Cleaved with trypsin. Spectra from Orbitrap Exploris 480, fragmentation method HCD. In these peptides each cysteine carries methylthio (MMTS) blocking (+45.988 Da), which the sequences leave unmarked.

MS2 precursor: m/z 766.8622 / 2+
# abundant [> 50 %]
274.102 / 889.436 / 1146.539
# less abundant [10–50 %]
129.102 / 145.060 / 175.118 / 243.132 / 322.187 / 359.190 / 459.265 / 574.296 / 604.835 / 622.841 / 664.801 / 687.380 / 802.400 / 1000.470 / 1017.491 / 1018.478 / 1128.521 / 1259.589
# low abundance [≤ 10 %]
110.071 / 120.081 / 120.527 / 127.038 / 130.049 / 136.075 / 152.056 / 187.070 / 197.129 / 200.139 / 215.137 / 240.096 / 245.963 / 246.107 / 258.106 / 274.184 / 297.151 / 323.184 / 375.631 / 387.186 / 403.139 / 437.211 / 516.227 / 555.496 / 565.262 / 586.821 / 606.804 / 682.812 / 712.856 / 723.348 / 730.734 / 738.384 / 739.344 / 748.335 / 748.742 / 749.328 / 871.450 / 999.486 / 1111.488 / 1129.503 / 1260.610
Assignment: SGEIEQSDIDNAVR
Estimated confidence: almost certain, 99%
PTMs: none | Explained intensity: 62% | Cleavages seen: 12 of 13 | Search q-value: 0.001
Assigned peaks:
274.10  b3
1146.54  y10
889.44  y8
1017.49  y9
459.27  y4
687.38  y6
1000.47  y9-NH3
175.12  y1
802.40  y7
145.06  b2
574.30  y5
243.13  int. EI
1128.52  y10-H2O
359.19  a4
387.19  b4
1129.50  y10-NH3
215.14  int. EI-CO
516.23  b5
999.49  y9-H2O
187.07  int. GE
240.10  int. EQ-H2O
246.11  a3
274.18  y2
565.26  y10-NH3++
723.35  y13++
258.11  int. EQ